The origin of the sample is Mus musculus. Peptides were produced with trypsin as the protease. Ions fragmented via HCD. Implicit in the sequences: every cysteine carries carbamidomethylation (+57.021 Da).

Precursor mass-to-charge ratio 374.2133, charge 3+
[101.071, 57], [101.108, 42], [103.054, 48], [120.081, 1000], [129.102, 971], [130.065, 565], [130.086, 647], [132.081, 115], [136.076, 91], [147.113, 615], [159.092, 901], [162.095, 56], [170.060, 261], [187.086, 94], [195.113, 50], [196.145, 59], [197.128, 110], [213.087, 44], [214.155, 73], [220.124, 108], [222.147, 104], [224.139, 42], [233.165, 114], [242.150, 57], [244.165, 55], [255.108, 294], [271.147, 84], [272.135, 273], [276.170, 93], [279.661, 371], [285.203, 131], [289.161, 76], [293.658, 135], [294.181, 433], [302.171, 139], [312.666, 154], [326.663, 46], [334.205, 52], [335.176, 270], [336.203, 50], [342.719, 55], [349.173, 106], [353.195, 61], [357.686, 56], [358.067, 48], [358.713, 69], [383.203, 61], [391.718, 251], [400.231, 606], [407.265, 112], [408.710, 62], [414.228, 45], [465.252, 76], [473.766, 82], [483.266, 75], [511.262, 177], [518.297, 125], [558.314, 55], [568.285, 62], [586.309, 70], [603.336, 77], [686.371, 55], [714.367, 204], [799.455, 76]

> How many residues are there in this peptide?
The peptide is 8 residues long.

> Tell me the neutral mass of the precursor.
The m/z less the proton mass (1.00728), all multiplied by 3, is 1119.618 Da.

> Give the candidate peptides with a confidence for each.
DRKWQIFK
Probability: 99%

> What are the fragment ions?
immonium Q 101.071
immonium K 101.108
immonium F 120.081
y1-H2O 129.102
y1-NH3 130.086
y1 147.113
immonium W 159.092
internal-QI-CO 214.155
internal-QI 242.150
b2-NH3 255.108
b2 272.135
y2-H2O 276.170
internal-RK 285.203
b4^2+ 293.658
y2 294.181
b5-NH3^2+ 349.173
b5^2+ 357.686
b3-NH3 383.203
b3 400.231
y3 407.265
b6^2+ 414.228
y4-NH3 518.297
a4 558.314
b4 586.309
a5 686.371
b5 714.367

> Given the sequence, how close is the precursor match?
The theoretical m/z is 374.2136, which gives an error of -0.8 ppm.

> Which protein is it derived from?
ADP-ribosylation factor-like protein 1 (Arl1, P61211), residues 150 to 157.

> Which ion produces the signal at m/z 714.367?
Peak m/z 714.367 -> b5: the first 5 residues (DRKWQ), charge 1+.